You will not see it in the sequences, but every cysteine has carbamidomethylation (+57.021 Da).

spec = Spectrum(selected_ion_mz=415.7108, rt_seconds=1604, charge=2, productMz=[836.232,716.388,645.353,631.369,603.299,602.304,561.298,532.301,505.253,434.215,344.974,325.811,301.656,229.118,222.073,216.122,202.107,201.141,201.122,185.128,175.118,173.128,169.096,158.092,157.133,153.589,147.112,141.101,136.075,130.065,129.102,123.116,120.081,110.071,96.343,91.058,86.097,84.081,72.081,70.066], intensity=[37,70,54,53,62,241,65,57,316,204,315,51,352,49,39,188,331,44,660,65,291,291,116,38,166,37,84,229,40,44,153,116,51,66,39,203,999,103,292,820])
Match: DLPAVCR [high, 99%]
Molecular formula: C34H59N11O11S
Calculated mass: 829.4116 Da
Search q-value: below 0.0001
Source protein: Bifunctional protein FolD (folD, A0A0K2G8C4)
Position in protein: 195-201
Species: Nitrospira moscoviensis
Precursor neutral mass: 829.407 Da
Residues whose order the peaks leave open: D1-L2, V5-C6
Peak annotations: 86.097 immonium L/I; 70.066 immonium P; 201.122 a2; 301.656 y5^2; 505.253 y4; 72.081 immonium V; 175.118 y1; 602.304 y5; 141.101 internal-PA-CO; 434.215 y3; 169.096 internal-PA; 229.118 b2; 158.092 y1-NH3

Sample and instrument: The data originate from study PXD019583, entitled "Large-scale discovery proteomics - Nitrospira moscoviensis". Sample from Nitrospira moscoviensis. Conditions of this sample: run type: fraction series; strain: M-1; genome: NZ_CP011801.1; material: cells; medium: NOB mineral salts medium with nitrite; setting: membrane bioreactor, steady state; extract: soluble protein fraction, high pH reversed-phase fractionated; fraction: high pH fraction 8. Protease: trypsin. Source instrument: Q Exactive.